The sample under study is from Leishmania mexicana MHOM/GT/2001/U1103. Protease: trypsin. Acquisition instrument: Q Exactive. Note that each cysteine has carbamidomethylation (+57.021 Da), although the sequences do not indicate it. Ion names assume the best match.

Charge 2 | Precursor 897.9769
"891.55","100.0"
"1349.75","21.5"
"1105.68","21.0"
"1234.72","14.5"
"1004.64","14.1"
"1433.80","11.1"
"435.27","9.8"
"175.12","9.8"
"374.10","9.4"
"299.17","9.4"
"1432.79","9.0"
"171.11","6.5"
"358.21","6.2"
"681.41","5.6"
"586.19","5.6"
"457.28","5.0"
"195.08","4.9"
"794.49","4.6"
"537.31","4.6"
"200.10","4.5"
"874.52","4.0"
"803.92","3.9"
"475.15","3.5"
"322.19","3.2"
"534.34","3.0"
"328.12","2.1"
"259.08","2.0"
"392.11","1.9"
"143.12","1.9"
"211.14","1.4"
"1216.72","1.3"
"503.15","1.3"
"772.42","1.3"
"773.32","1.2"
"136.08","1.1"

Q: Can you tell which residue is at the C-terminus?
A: Arginine, symbol R.

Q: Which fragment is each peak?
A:
- y1 +R, 175.12
- y2 +F, 322.19
- y3 +L, 435.27
- y4 +V, 534.34
- y5 +F, 681.41
- y6 +L, 794.49
- y7 +P, 891.55
- y8 +I, 1004.64
- y9 +T, 1105.68
- y10 +E, 1234.72
- y11 +D, 1349.75
- b2 +VA, 171.11
- b3 +Q, 299.17
- y7-NH3, 874.52
- y10-H2O, 1216.72
- y12-CH4SO, 1432.79
- y13-H2O^2, 803.92
- b7-H2O, 773.32
- a2, 143.12
- AQ internal, 200.10
- IP internal, 211.14
- PLF internal, 358.21
- M[Oxidation]DE-H2O internal, 374.10
- M[Oxidation]DE internal, 392.11
- PLFV internal, 457.28
- y12-CH4SO iso1, 1433.80

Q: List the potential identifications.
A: VAQM[Oxidation]DETIPLFVLFR (0.99)

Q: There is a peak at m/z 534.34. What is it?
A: You are looking at y4 at m/z 534.34, which corresponds to the last 4 residues (VLFR), charge 1+.

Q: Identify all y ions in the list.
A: y1, y2, y3, y4, y5, y6, y7, y8, y9, y10 and y11.

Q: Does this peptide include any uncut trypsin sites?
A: The peptide contains none.